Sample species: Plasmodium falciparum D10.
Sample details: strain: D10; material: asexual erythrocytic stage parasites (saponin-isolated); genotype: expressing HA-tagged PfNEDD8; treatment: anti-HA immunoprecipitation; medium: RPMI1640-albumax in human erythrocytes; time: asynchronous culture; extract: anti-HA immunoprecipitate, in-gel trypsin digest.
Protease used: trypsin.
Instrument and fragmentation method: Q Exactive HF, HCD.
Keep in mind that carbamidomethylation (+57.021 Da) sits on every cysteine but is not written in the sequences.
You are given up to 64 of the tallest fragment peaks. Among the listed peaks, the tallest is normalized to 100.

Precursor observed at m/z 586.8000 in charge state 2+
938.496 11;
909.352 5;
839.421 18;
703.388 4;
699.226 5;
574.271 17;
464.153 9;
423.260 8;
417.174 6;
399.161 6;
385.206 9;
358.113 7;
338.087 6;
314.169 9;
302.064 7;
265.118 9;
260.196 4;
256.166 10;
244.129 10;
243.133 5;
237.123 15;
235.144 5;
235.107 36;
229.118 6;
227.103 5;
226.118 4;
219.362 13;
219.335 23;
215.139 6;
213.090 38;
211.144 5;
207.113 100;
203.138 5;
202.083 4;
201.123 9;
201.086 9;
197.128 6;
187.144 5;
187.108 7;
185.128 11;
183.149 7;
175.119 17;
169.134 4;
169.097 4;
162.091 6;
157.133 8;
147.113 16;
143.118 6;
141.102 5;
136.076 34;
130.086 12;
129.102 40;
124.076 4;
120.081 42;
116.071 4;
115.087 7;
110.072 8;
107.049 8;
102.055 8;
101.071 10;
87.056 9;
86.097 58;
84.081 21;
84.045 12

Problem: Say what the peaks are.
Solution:
K-NH3 immonium: 84.081
L/I immonium: 86.097
N immonium: 87.056
F immonium: 120.081
y(1)-H2O: 129.102
y(1)-NH3: 130.086
Y immonium: 136.076
y(1): 147.113
VS-H2O internal: 169.097
VS internal: 187.108
SN internal: 202.083
a(2): 207.113
b(2): 235.107
TY-CO internal: 237.123
y(2): 260.196
TY internal: 265.118
SNNT internal: 417.174
y(3): 423.260
y(7): 839.421
y(8): 938.496

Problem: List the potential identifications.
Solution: SFVSNNTYLK
Conf.: 99%

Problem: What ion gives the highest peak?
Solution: The peak at m/z 207.113 is assigned to a(2), which represents the first 2 residues (SF), charge 1+, minus CO.

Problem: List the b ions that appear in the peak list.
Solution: b2.